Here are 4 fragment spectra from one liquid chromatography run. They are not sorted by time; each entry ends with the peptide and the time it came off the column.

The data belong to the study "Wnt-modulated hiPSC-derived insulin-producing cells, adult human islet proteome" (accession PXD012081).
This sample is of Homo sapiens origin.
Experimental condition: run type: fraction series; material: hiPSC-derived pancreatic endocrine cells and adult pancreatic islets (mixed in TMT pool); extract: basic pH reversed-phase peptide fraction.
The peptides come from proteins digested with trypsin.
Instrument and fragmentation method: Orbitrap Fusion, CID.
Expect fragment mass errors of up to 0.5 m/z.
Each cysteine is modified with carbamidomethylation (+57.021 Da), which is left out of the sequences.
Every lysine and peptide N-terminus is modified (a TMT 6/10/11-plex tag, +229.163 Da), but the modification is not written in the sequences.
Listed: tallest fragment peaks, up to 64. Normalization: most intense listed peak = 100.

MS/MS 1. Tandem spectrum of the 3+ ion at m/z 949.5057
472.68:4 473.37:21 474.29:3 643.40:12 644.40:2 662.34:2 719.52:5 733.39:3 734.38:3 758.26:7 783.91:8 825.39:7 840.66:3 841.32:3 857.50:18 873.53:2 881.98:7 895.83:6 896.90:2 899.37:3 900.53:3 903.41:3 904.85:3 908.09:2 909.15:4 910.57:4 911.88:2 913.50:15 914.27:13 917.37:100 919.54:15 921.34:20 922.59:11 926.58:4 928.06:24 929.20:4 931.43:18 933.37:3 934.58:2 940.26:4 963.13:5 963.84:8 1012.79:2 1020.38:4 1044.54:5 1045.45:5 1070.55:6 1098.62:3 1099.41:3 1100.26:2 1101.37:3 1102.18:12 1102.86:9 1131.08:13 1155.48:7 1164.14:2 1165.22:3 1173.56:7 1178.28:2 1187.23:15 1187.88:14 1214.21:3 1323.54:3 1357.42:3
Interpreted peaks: y2 +PK (473.37); y4 +GI (643.40); y5 +D (758.26); y6 +Y (921.34); y7 +V (1020.38); b7 (1323.54); b9^2 +NE (783.91); b10^2 +M(+15.99) (857.50); b12^2 +LV (963.84); b14^2 +YD (1102.86); b16^2 +GI (1187.88); y6-H2O (903.41); y2 M+1 (474.29); y4 M+1 (644.40)
Peptide: KTCNPTYNEM(+15.99)LVYDGIPK
Confidence: 0.99
Eluted at 92.4 min

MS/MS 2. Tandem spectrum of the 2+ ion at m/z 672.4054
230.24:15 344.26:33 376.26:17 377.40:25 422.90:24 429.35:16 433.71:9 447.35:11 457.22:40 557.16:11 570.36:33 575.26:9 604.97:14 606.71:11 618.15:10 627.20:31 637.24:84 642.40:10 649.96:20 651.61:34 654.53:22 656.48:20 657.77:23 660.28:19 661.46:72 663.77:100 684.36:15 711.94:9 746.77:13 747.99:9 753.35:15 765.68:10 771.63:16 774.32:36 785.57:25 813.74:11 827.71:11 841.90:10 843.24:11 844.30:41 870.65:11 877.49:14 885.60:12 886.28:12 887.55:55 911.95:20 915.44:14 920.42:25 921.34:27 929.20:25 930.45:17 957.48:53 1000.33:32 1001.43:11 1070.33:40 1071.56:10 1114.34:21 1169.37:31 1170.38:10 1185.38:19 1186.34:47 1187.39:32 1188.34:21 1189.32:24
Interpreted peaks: y5 (660.28); y6 +N (774.32); y7 +L (887.55); y8 +L (1000.33); b1 +N (344.26); b2 +L (457.22); b3 +L (570.36); b4 +N (684.36); b5 +C (844.30); b6 +L (957.48); b7 +I (1070.33); b8 +V (1169.37); a2 (429.35); y8 M+1 (1001.43); b8 M+1 (1170.38)
Peptide: NLLNCLIVR
Confidence: 0.99
Eluted at 134.1 min

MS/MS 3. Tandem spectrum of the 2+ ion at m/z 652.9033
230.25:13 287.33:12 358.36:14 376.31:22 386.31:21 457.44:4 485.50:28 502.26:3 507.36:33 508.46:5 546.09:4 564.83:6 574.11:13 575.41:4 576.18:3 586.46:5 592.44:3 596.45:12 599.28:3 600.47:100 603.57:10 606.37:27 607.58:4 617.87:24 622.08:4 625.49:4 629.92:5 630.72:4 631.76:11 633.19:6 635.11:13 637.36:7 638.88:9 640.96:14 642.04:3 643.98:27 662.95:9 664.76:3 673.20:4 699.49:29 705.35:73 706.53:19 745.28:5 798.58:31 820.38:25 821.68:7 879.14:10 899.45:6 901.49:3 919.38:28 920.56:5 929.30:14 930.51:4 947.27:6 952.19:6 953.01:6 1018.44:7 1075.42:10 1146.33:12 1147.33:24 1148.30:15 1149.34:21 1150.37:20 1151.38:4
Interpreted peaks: y1 +K (376.31); y2 +M (507.36); y3 +V (606.37); y4 +V (705.35); y5 +D (820.38); y6 +V (919.38); b1 +G (287.33); b2 +V (386.31); b3 +V (485.50); b4 +D (600.47); b5 +V (699.49); b6 +V (798.58); a3 (457.44); a2 or y1-H2O (358.36); precursor-H2O^2 (643.98); y2 M+1 (508.46); y4 M+1 (706.53); y6 M+1 (920.56)
Peptide: GVVDVVMK
Confidence: 0.99
Eluted at 77.7 min

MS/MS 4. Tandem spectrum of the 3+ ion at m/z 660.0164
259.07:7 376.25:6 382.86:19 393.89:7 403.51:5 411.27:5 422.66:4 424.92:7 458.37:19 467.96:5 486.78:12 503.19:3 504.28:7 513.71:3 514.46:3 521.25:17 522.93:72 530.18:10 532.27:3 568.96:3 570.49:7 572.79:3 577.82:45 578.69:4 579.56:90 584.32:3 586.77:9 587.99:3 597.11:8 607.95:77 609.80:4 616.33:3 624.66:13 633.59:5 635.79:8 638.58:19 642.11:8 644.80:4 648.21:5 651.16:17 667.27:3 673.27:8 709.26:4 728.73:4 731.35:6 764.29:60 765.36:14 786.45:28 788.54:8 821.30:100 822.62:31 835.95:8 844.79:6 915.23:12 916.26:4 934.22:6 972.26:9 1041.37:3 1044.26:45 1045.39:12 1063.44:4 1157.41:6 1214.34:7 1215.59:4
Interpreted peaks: y4 (504.28); y5 +Y (667.27); y6 +P (764.29); y6^2 (382.86); y7 +G (821.30); y7^2 (411.27); y8^2 +L (467.96); y9 +E (1063.44); y9^2 (532.27); b4 (673.27); b5 +I (786.45); b6 +E (915.23); b6^2 (458.37); b7 +E (1044.26); b7^2 (522.93); b8 +L (1157.41); b8^2 (579.56); b9^2 +G (607.95); b12^2 +PYT (788.54); b13-H2O^2 (835.95); a3 (530.18); y6 M+1 (765.36); b6 M+1 (916.26); b7 M+1 (1045.39)
Peptide: LTNDIEELGPYTLDR
Confidence: 0.99
Eluted at 142.2 min